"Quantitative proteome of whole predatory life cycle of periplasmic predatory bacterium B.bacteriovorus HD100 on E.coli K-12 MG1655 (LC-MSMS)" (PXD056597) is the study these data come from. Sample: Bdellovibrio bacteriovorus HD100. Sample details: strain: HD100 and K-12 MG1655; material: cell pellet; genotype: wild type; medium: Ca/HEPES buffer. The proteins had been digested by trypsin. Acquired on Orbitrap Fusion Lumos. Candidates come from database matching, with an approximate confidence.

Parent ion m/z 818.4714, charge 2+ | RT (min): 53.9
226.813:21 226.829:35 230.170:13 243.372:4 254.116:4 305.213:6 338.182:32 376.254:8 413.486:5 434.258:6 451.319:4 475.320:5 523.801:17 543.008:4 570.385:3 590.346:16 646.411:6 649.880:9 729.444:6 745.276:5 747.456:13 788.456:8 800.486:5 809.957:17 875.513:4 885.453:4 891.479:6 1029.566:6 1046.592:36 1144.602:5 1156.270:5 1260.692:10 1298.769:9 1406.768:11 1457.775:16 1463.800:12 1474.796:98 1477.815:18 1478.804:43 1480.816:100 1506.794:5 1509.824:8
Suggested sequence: [+304.2071]-AVDK[+304.2071]FEYR
How sure: favoured
Competing matches: none
Observed mass: 1634.928 Da
Explained peaks: 1046.59 y5, 338.18 y2, 809.96 prec-NH3++, 523.80 y5++, 590.35 b3, 1260.69 y7, 649.88 b6++, 1298.77 b6, 376.25 b1, 1029.57 y5-NH3, 305.21 cleaved tag, 475.32 b2, 1144.60 y6-NH3